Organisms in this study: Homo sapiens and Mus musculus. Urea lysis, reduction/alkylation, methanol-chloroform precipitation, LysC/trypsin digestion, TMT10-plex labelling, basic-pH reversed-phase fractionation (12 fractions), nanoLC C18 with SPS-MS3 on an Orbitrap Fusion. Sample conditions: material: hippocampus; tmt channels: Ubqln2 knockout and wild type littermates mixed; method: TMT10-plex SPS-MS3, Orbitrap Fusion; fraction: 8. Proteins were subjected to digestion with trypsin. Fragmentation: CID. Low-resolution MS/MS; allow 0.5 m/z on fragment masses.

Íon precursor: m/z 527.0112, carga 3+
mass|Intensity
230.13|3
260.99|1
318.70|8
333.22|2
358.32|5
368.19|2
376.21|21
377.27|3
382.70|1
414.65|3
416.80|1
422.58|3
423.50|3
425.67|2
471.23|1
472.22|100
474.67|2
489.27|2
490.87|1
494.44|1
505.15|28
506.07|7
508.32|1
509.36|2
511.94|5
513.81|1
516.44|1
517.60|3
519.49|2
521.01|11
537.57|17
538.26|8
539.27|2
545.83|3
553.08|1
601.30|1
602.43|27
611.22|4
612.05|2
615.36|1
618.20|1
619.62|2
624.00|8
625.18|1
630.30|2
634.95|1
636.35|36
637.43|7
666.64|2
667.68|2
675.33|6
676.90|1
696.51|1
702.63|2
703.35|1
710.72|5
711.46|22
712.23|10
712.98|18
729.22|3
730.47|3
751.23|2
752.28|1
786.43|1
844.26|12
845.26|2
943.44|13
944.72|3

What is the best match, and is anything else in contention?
{"[TMT6plex]-QK[TMT6plex]LDFLK[TMT6plex]": 0.98}

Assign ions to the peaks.
y2 at 489.27, y3 at 636.35, y3++ at 318.70, b4 at 943.44, b4++ at 472.22, b5++ at 545.83, y1 or y4++ at 376.21, b6++ or y6-H2O++ at 602.43, precursor-H2O+++ at 521.01, y3 isotope at 637.43

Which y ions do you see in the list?
y2 and y3.

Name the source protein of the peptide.
Transmembrane 9 superfamily member 2 (Tm9sf2, P58021, Mus musculus), residues 136 to 142.